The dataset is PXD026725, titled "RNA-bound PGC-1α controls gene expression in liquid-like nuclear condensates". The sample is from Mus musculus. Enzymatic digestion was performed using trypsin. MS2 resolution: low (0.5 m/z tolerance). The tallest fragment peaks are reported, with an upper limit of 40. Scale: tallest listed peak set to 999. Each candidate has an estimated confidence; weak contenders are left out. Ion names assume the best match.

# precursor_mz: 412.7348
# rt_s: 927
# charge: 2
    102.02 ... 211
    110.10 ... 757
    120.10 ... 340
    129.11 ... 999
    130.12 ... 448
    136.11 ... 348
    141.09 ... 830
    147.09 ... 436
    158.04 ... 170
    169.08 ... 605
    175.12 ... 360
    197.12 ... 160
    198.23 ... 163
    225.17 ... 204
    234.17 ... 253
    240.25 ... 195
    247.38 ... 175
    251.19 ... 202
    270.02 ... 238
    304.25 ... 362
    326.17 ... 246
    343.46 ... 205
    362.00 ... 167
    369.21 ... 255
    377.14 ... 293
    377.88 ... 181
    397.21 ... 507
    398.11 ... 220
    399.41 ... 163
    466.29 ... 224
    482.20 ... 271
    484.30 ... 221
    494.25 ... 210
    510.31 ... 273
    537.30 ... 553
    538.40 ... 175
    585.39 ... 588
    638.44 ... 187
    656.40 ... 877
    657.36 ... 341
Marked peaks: 147.09 y1 | 397.21 y3 | 484.30 y4 | 585.39 y5 | 656.40 y6 | 377.14 y7++ | 169.08 b2 | 240.25 b3 | 129.11 y1-H2O | 466.29 y4-H2O | 141.09 a2 | 110.10 H immonium | 657.36 y6 iso1
Best hit: APATSHLK [0.99]
Modified residues: none; Elemental formula: C36H61N11O11; Monoisotopic mass: 823.4552 Da; Precursor error: -0.2 ppm; Matched intensity: 50%; Bonds covered: 6 of 7; Protein match: Microtubule-associated protein (Map4, A0A0G2JFH2); Protein positions: 249-256; Species: Mus musculus; Neutral mass: 823.455 Da; Order not fixed by the main ion series: H6-L7